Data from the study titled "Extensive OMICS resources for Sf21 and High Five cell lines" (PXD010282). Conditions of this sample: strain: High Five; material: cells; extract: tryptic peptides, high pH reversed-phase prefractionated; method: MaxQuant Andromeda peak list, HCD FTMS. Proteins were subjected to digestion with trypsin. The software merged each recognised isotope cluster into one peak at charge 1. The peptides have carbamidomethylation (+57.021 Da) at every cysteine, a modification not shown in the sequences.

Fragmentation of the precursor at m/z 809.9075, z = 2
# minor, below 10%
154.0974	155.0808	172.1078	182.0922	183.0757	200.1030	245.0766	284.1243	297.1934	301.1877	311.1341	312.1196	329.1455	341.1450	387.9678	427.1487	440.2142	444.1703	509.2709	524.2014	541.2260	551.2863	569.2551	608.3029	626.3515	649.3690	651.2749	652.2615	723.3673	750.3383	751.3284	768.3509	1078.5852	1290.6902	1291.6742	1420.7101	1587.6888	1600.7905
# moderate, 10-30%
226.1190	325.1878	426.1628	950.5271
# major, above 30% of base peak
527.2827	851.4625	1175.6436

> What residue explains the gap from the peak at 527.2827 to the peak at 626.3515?
The two peaks differ by 99.0688; this matches valine (V), residue mass 99.0684.

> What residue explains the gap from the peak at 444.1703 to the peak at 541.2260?
The gap equals 97.0557 and corresponds to proline (P), which has a residue mass of 97.0528.

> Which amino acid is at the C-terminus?
K = lysine.

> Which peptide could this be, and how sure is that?
QAEDPQVPQVPEGPK - 0.99

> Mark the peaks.
* 851.46 = y8
* 527.28 = y5
* 1175.64 = y11
* 226.12 = internal PQ
* 426.16 = b4-H2O
* 325.19 = internal PQV
* 950.53 = y9
* 301.19 = y3
* 626.35 = y6
* 200.10 = b2
* 172.11 = a2
* 427.15 = b4-NH3
* 768.35 = b7
* 183.08 = b2-NH3
* 329.15 = b3
* 312.12 = b3-NH3
* 155.08 = internal GP
* 444.17 = b4
* 245.08 = internal ED
* 341.15 = internal DPQ
* 750.34 = b7-H2O
* 182.09 = b2-H2O
* 541.23 = b5
* 652.26 = b6-NH3
* 649.37 = internal PQVPQV
* 651.27 = b6-H2O
* 551.29 = internal PQVPE
* 751.33 = b7-NH3
* 284.12 = internal PEG
* 440.21 = internal DPQV
* 524.20 = b5-NH3
* 311.13 = b3-H2O
* 509.27 = y5-H2O
* 608.30 = internal PQVPEG
* 1078.59 = y10